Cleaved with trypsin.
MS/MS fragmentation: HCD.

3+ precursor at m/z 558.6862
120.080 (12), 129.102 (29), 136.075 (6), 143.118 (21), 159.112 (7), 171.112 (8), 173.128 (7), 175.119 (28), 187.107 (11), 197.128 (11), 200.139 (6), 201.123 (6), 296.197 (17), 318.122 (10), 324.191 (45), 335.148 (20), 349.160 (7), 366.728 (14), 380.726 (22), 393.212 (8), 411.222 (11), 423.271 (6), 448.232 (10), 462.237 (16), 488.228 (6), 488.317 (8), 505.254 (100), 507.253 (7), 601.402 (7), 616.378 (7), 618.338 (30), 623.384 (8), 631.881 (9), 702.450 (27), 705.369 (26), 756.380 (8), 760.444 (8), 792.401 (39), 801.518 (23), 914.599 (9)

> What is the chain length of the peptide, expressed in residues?
A total of 16 residues.

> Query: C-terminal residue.
Residue: arginine (R).

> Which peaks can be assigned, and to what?
y1	175.119
y4	488.317
y5	601.402
y6	702.450
y7	801.518
y8	914.599
y12(2+)	631.881
b2	171.112
b7	623.384
b8	760.444
b8(2+)	380.726
a2	143.118
PGGH internal	349.160

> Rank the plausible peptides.
  GLLKPGGHLVTLVTLR (confidence 0.99)

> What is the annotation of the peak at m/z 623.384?
The peak at m/z 623.384 is assigned to b7, which represents the first 7 residues (GLLKPGG), charge 1+.

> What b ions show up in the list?
b2, b7 and b8.

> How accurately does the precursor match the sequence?
Theoretical m/z 558.6857; mass error +0.9 ppm.

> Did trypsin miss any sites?
Count: 0.